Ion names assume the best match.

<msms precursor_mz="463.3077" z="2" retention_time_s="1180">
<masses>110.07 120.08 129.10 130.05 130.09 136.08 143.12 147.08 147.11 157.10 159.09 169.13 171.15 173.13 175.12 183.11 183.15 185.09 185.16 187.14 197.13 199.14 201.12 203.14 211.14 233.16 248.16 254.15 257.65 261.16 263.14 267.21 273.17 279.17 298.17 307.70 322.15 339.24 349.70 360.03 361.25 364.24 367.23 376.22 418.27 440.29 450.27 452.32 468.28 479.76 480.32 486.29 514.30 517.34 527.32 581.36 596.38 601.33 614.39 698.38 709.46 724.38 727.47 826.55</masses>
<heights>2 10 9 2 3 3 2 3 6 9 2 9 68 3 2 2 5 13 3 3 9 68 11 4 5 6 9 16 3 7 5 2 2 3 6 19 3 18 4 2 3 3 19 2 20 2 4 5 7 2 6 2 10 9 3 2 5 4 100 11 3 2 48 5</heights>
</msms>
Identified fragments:
m/z 614.39: y6
m/z 199.14: b2
m/z 171.15: a2
m/z 727.47: y7
m/z 418.27: y4
m/z 367.23: int IPVG
m/z 307.70: y6 2+
m/z 254.15: int PVG
m/z 201.12: y4-NH3 2+
m/z 157.10: int VG
m/z 197.13: int PV
m/z 129.10: y1-H2O
m/z 248.16: y2
m/z 517.34: y5
m/z 169.13: int PV-CO
m/z 468.28: int PVGIT
m/z 147.11: y1
m/z 211.14: int IP
m/z 826.55: y8
m/z 596.38: y6-H2O
m/z 183.15: int IP-CO
m/z 130.09: y1-NH3
m/z 709.46: y7-H2O
m/z 364.24: y7 2+
m/z 361.25: y3
Putative peptide: VVIPVGITK
Confidence in the match: 0.99
Modifications: none
Chemical formula: C44H80N10O11
Calculated monoisotopic mass: 924.6008 Da
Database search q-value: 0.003
From protein: Putative proline--tRNA ligase YHR020W (YHR020W, P38708)
Protein positions: 477-485
Observed mass: 924.601 Da
Specificity: one end was not made by the enzyme
Stretches of unproven order: none

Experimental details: The sample comes from Saccharomyces cerevisiae. Sample details: material: affinity-purified protein complexes from cell lysate; medium: YPD rich medium; time: grown to OD600 1.0; extract: anti-FLAG or IgG bead affinity purification, on-bead trypsin digest. Enzymatic digestion was performed using trypsin. Instrument used: Q Exactive HF. Fragmentation used: HCD.